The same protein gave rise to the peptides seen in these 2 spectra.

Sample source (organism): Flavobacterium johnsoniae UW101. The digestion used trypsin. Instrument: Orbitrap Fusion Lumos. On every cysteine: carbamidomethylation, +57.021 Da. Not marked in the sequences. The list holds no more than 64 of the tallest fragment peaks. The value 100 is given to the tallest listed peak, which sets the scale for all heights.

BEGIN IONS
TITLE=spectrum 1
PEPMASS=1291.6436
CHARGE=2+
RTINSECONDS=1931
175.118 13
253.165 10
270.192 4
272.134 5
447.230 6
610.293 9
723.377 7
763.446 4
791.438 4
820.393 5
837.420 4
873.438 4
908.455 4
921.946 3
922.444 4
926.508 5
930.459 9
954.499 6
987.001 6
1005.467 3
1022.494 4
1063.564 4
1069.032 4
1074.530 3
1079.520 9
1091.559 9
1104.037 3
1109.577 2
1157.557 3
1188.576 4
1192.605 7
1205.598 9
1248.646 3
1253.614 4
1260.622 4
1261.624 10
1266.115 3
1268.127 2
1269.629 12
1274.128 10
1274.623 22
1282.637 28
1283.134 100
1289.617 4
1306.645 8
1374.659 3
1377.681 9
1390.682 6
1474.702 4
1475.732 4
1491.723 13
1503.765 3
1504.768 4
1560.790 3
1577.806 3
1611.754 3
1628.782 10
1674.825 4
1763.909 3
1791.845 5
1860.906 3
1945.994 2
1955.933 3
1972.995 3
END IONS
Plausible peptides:
#1 IRLTGSYYHNANLGNANIYSANR	near certain
Marked peaks:
- y1, 175.118
- b2-NH3, 253.165
- b2, 270.192
- y2-NH3, 272.134
- y4, 447.230
- y5, 610.293
- y6, 723.377
- a7, 763.446
- b7, 791.438
- y7-NH3, 820.393
- y7, 837.420
- b16^2, 873.438
- y8, 908.455
- b17-NH3^2, 921.946
- b17-NH3^2 isotope, 922.444
- a8, 926.508
- b17^2, 930.459
- b8, 954.499
- b18^2, 987.001
- y9-NH3, 1005.467
- y9, 1022.494
- a9, 1063.564
- b9-NH3, 1074.530
- y10, 1079.520
- b9, 1091.559
- b10-NH3, 1188.576
- y11, 1192.605
- b10, 1205.598
- precursor-H2O^2, 1282.637
- precursor-NH3^2, 1283.134
- y12-NH3, 1289.617
- y12, 1306.645
- y13, 1377.681
- b12, 1390.682
- y14-NH3, 1474.702
- y14, 1491.723
- b13, 1503.765
- b13 isotope, 1504.768
- b14, 1560.790
- y15-NH3, 1611.754
- y15, 1628.782
- b15, 1674.825
- y16, 1791.845
- b18, 1972.995

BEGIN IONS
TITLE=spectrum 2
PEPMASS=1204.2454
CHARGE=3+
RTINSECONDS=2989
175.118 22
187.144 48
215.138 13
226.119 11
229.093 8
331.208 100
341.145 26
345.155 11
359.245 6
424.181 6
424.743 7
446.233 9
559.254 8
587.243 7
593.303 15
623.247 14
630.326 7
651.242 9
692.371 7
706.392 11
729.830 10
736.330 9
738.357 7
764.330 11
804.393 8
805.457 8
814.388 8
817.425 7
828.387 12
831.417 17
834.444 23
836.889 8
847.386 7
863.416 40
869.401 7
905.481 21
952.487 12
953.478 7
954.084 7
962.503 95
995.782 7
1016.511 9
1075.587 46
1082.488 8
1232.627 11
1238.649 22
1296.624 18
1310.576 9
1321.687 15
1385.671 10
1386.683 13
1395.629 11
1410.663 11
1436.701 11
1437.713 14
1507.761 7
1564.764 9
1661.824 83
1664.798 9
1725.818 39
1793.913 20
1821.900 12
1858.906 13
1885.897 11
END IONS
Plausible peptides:
#1 TITGYRLM[Oxidation]NTENNFTLPGADM[Oxidation]YLGAQLFDGVR	near certain
Marked peaks:
- y1, 175.118
- a2, 187.144
- b2, 215.138
- internal-PGA, 226.119
- internal-NN, 229.093
- y3, 331.208
- internal-PGAD, 341.145
- y4, 446.233
- y5, 593.303
- internal-PGADM[Oxidation]Y, 651.242
- b6, 692.371
- y6, 706.392
- b7, 805.457
- y7-NH3, 817.425
- y16-CH4SO^2, 831.417
- y7, 834.444
- y16^2, 863.416
- y8, 905.481
- b8, 952.487
- y9, 962.503
- y10, 1075.587
- b11-CH4SO, 1232.627
- y11, 1238.649
- b11, 1296.624
- y12-CH4SO, 1321.687
- b12, 1410.663
- y15-CH4SO, 1564.764
- y16-CH4SO, 1661.824
- y16, 1725.818
- b16-CH4SO, 1821.900
- b16, 1885.897

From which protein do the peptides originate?
Porin (Fjoh_1779, A5FJ03).

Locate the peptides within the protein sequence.
TITGYRLMNTENNFTLPGADMYLGAQLFDGVR (91-122), IRLTGSYYHNANLGNANIYSANR (267-289).

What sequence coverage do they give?
Coverage: 55 of 483 residues, 11%.